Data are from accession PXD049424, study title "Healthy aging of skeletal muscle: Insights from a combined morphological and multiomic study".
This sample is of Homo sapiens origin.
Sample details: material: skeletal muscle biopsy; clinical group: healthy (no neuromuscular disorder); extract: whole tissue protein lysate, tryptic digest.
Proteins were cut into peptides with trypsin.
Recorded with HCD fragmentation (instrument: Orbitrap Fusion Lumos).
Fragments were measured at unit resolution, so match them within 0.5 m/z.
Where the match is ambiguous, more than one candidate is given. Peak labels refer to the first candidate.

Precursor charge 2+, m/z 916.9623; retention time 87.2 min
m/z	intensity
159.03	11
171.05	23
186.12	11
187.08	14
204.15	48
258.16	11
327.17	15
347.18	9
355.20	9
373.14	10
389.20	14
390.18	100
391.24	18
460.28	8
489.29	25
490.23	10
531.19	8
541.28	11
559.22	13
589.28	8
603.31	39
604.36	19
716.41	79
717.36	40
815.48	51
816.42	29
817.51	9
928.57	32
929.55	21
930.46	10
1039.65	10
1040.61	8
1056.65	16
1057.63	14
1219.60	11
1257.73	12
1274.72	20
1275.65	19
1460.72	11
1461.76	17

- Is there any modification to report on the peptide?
  Yes - dioxidation on W7.

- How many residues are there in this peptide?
  16 residues.

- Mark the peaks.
  y2 204.15 | y3 390.18 | y4 489.29 | y5 603.31 | y6 716.41 | y7 815.48 | y8 928.57 | y9 1056.65 | y10 1274.72 | y12 1460.72 | b2 171.05 | b3 258.16 | b4 373.14 | b6 559.22 | y2-18 186.12 | y2-17 187.08 | y9-17 1039.65 | y10-17 1257.73 | b4-18 355.20 | b6-18 541.28 | a6 531.19 | immonium W 159.03 | y3 13C 391.24 | y4 13C 490.23 | y5 13C 604.36 | y6 13C 717.36 | y7 13C 816.42 | y8 13C 929.55 | y9-17 13C 1040.61 | y9 13C 1057.63 | y10 13C 1275.65

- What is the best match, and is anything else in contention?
  GLSDGEW(+31.99)QLVLNVWGK, 0.90

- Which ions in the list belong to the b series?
  b2, b3, b4 and b6.

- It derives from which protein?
  Myoglobin (MB, P02144), residues 2 to 17.

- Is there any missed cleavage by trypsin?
  None.